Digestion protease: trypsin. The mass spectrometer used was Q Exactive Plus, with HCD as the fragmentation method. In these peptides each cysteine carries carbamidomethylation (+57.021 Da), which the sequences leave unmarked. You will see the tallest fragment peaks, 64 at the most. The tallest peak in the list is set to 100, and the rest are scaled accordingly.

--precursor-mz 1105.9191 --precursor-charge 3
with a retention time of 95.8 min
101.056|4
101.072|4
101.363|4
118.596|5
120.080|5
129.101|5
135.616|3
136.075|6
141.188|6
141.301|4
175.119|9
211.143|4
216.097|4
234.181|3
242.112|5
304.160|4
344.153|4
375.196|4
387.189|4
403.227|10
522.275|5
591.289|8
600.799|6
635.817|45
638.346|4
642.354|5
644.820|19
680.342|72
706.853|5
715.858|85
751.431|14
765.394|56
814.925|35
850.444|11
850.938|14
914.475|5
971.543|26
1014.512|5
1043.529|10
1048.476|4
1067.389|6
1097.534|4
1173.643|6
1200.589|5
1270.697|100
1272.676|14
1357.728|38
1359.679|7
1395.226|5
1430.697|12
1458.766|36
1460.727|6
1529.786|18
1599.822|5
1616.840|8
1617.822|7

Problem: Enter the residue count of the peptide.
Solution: Length: 33 residues.

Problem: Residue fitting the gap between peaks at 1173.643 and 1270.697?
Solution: With a residue mass of 97.053, proline (P) matches the gap of 97.054.

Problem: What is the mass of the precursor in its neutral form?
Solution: The expression (m/z − 1.00728) × 3 evaluates to 3314.735 Da.

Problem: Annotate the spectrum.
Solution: [(175.119, "y1"), (304.160, "y2"), (403.227, "y3"), (971.543, "y9"), (1173.643, "y11"), (1270.697, "y12"), (1357.728, "y13"), (1458.766, "y14"), (1616.840, "y16"), (211.143, "b2"), (638.346, "b6"), (751.431, "b7"), (1043.529, "b9"), (1359.679, "b13"), (1430.697, "b14"), (1529.786, "b15"), (1599.822, "y16-NH3"), (1200.589, "b11-NH3"), (101.072, "imm(Q)"), (136.075, "imm(Y)")]

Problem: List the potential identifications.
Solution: IPTPQTIYESSAAAVVASATSPTTPLASTVVER (almost certain, 98%)

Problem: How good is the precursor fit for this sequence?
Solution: Compared with the calculated m/z (1105.9155), the error amounts to +3.3 ppm.

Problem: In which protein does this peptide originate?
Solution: Agenet domain-containing protein (AXG93_3893s1370, A0A176WAB5), residues 346 to 378; it is shared, with other genes numbering 1.